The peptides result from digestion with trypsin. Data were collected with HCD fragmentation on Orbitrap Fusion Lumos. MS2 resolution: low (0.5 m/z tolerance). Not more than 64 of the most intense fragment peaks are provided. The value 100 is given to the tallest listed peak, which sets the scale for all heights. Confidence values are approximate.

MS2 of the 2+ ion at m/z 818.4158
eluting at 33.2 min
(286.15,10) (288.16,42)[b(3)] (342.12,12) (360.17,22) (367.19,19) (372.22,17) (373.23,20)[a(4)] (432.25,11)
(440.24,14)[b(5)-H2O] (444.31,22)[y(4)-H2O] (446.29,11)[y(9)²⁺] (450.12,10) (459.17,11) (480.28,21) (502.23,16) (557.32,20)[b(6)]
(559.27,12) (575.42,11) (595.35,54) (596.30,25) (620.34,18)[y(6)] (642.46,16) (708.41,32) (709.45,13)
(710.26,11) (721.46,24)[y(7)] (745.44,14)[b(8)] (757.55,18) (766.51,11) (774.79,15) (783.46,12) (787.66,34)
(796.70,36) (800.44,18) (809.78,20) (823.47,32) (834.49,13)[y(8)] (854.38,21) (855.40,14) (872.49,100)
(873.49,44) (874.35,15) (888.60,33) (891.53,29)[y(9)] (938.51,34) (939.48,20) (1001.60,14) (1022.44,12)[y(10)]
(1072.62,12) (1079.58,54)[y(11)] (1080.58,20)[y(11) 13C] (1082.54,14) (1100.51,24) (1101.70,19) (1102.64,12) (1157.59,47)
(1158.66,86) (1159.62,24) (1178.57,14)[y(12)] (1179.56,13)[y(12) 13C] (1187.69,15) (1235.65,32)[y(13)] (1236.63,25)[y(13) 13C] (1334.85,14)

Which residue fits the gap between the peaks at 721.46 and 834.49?
The spacing comes out at 113.03. That corresponds to leucine or isoleucine (L/I), residue mass 113.08.

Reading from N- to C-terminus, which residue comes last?
Lysine, written K.

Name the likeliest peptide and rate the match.
TADIGVGMGITGTDVTK
ID confidence: very high, 99%